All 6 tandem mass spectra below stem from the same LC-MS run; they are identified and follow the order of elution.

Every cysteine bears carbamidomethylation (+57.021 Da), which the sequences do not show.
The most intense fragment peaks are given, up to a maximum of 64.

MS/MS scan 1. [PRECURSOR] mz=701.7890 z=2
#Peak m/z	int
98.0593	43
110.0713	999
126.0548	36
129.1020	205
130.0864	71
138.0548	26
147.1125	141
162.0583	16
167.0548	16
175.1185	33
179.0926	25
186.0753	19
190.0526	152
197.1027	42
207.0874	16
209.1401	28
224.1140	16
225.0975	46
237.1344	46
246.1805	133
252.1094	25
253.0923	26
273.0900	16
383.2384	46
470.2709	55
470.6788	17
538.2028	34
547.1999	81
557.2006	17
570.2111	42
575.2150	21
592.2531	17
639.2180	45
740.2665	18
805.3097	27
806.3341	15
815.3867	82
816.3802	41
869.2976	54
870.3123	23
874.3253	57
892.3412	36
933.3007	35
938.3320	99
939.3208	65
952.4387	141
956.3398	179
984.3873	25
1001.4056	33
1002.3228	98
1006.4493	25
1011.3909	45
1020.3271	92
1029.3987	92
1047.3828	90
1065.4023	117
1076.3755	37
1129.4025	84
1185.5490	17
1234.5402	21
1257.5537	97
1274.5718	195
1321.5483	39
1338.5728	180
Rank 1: (+42.01)-M(+15.99)M(+15.99)NHDTESHVK, probability 99%
Peak identities: 110.0713 (imm H), 129.1020 (y1-H2O), 956.3398 (b8-CH4SO), 190.0526 (b1), 147.1125 (y1), 952.4387 (y8), 246.1805 (y2), 1002.3228 (b8-H2O), 1020.3271 (b8), 815.3867 (y7), 130.0864 (y1-NH3), 470.2709 (y4), 237.1344 (int. HV), 225.0975 (int. SH), 383.2384 (y3), 639.2180 (b5-CH4SO), 197.1027 (int. SH-CO), 933.3007 (b7), 209.1401 (int. HV-CO), 253.0923 (int. HD), 252.1094 (int. NH), 740.2665 (b6-CH4SO), 162.0583 (a1), 207.0874 (int. SH-H2O), 273.0900 (b2-CH4SO), 224.1140 (int. NH-CO)

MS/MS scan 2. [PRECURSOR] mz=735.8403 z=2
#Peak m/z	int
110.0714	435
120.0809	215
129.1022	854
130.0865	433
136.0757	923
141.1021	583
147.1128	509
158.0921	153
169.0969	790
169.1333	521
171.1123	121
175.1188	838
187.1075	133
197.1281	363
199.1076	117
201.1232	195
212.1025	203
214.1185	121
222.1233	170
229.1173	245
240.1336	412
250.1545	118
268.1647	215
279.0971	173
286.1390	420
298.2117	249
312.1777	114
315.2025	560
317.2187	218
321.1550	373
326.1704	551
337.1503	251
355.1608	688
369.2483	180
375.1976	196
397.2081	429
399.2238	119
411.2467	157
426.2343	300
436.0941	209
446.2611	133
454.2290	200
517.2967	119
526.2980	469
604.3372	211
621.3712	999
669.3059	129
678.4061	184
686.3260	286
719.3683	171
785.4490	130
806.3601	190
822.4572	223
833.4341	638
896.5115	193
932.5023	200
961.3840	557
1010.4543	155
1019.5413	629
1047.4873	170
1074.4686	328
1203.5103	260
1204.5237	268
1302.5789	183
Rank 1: APVEICDCPNPAK, probability 99%
Peak identities: 129.1022 (y1-H2O), 169.0969 (b2), 141.1021 (a2), 315.2025 (y3), 961.3840 (y8), 326.1704 (int. PVE), 147.1128 (y1), 526.2980 (y5), 130.0865 (y1-NH3), 397.2081 (b4), 1074.4686 (y9), 686.3260 (y6), 1204.5237 (y10 isotope), 1203.5103 (y10), 268.1647 (b3), 436.0941 (int. CDC), 201.1232 (y2-NH3), 1302.5789 (y11), 669.3059 (y6-NH3), 250.1545 (b3-H2O)
Probably co-isolated: HYRPTIKPTTGFSASADAER (3+), giving 175.1188 (y1), 375.1976 (y3), 806.3601 (y8), 896.5115 (b7), 1010.4543 (y10)

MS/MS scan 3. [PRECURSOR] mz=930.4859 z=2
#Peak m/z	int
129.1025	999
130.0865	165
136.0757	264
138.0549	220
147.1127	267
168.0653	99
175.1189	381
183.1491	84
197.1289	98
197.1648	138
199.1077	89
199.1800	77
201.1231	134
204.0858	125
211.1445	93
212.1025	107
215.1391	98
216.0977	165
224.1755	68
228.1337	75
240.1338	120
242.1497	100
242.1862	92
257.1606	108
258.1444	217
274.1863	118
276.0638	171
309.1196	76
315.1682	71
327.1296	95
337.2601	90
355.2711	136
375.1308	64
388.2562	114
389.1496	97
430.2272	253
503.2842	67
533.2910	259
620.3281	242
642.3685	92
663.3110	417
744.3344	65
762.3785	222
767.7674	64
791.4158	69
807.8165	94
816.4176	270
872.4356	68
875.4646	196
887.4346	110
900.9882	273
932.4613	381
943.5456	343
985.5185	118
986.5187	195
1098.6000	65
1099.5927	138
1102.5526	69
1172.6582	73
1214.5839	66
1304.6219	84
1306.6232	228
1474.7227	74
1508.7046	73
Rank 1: KLIAEGCNVLVCDLQK, probability 99%
Peak identities: 129.1025 (y1-H2O), 663.3110 (y5), 147.1127 (y1), 762.3785 (y6), 258.1444 (y2-NH3), 875.4646 (y7), 130.0865 (y1-NH3), 355.2711 (b3), 985.5185 (b9), 388.2562 (y3), 257.1606 (y2-H2O), 389.1496 (int. CDL), 242.1862 (b2), 337.2601 (b3-H2O), 224.1755 (b2-H2O), 503.2842 (y4), 1098.6000 (b10), 375.1308 (int. VCD)

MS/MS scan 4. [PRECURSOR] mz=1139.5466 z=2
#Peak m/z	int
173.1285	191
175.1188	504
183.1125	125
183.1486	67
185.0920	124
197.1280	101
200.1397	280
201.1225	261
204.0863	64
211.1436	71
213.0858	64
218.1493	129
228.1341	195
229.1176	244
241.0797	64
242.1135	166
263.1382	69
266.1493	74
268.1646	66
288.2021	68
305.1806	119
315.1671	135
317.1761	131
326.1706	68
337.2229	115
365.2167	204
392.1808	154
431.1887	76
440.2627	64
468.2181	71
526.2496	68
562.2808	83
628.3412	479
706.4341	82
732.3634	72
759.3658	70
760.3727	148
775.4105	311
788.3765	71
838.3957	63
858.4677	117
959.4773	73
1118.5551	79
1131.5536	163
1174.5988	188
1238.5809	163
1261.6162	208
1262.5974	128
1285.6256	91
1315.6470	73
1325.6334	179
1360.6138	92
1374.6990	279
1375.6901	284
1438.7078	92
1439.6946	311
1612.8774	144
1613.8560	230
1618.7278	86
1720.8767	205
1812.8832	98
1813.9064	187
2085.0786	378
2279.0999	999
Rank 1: NLTSDLDSLRETLEEEQSAK, probability 90%
Peak identities: 200.1397 (a2), 201.1225 (y2-NH3), 228.1341 (b2), 760.3727 (y13^2), 218.1493 (y2), 305.1806 (y3), 562.2808 (y5), 959.4773 (b9)

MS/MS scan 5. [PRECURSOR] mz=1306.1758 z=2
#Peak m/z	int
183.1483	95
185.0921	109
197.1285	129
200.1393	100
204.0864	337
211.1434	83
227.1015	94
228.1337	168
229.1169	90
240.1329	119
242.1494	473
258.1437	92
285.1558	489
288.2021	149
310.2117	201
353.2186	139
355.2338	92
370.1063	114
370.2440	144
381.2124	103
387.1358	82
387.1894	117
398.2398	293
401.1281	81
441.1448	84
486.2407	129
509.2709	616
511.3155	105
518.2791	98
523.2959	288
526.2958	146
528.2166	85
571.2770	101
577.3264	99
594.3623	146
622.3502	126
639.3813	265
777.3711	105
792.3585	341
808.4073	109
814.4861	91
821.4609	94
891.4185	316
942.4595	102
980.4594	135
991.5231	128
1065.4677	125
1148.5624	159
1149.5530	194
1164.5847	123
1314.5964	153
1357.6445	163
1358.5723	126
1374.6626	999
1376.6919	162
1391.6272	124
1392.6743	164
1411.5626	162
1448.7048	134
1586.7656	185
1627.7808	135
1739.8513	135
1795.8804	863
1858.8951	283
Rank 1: LQIGNILPIGAM(+15.99)PEGTVVCNLEEK, probability 90%
Peak identities: 1374.6626 (y12), 1795.8804 (y17-CH4SO), 509.2709 (b5-NH3), 285.1558 (int. IGN), 242.1494 (b2), 792.3585 (y6), 891.4185 (y7), 398.2398 (int. IGNI), 639.3813 (b6), 1357.6445 (y12-NH3), 1148.5624 (y10), 526.2958 (b5), 486.2407 (int. PIGAM(+15.99)), 622.3502 (b6-NH3), 387.1894 (y3-H2O), 518.2791 (y4), 258.1437 (y2-H2O), 355.2338 (b3)

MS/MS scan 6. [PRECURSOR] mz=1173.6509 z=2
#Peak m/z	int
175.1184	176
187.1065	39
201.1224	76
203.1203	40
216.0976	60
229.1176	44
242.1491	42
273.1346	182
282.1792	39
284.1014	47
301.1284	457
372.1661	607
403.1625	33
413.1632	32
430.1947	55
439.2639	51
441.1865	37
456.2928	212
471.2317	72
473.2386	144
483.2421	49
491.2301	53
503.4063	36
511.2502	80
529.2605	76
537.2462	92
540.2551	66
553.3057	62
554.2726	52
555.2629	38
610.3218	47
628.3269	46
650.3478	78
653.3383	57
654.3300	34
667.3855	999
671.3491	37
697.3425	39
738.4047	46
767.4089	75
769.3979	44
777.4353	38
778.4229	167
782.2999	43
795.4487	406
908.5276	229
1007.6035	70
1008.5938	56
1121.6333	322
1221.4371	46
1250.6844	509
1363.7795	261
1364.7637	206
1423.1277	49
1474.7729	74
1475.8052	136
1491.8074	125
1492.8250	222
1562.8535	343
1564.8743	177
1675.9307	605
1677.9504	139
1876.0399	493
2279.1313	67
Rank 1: NWAVSILAQLENVIQPNPALR, probability 99%
Peak identities: 667.3855 (y6), 372.1661 (b3), 1675.9307 (y15), 1250.6844 (y11), 1876.0399 (y17), 301.1284 (b2), 795.4487 (y7), 1562.8535 (y14), 1121.6333 (y10), 1363.7795 (y12), 908.5276 (y8), 456.2928 (y4), 273.1346 (a2), 175.1184 (y1), 778.4229 (y7-NH3), 1491.8074 (y13), 201.1224 (int. SI), 767.4089 (b7-NH3), 1474.7729 (y13-NH3), 471.2317 (b4), 1007.6035 (y9), 540.2551 (b5-H2O), 553.3057 (y5-NH3), 653.3383 (b6-H2O), 439.2639 (y4-NH3), 284.1014 (b2-NH3), 242.1491 (int. QL), 282.1792 (int. PAL), 187.1065 (int. VS), 671.3491 (b6), 654.3300 (b6-NH3)

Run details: In terms of species, the sample is from Schistosoma mansoni. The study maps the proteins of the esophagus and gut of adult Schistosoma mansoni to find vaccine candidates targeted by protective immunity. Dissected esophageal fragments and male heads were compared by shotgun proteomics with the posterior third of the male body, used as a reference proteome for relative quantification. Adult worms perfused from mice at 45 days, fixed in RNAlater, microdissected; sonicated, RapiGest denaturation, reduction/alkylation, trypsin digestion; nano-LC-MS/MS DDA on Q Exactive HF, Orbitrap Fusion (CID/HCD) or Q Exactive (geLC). The sample: material: male head; time: adult, 45 days after mouse infection; sex: male. The peptides come from proteins digested with trypsin.